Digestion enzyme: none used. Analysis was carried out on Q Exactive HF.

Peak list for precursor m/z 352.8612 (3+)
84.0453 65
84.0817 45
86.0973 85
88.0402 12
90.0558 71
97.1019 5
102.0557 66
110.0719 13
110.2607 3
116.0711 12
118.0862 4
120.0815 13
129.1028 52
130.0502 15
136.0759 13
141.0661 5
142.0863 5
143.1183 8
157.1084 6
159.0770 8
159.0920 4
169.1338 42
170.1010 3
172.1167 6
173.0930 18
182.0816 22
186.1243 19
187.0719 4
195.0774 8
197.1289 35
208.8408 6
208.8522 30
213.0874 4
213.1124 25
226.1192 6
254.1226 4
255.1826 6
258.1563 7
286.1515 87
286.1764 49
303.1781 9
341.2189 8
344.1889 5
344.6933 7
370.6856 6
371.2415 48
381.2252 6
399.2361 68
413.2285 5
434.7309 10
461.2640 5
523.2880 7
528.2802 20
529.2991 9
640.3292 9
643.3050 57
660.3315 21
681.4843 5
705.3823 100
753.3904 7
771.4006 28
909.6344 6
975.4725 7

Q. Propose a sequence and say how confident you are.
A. REIEDKPVA
Probability: 99%

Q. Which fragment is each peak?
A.
84.0453 → E-H2O immonium
84.0817 → K-NH3 immonium
86.0973 → L/I immonium
88.0402 → D immonium
90.0558 → y1
102.0557 → E immonium
169.1338 → internal PV-CO
197.1289 → internal PV
258.1563 → a2
286.1515 → b2
286.1764 → y3
371.2415 → a3
381.2252 → b3-H2O
399.2361 → b3
434.7309 → b7 2+
528.2802 → b4
529.2991 → y5
640.3292 → y6-H2O
643.3050 → b5
753.3904 → b6-H2O
771.4006 → b6

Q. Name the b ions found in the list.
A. b2, b3, b4, b5, b6 and b7.

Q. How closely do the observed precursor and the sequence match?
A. Calculated m/z: 352.8610; error: +0.6 ppm.

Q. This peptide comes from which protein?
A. Nesprin-1 (SYNE1, Q8NF91), residues 5759 to 5767.

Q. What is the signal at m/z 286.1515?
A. The identity of the m/z 286.1515 peak is b2: the first 2 residues (RE), charge 1+.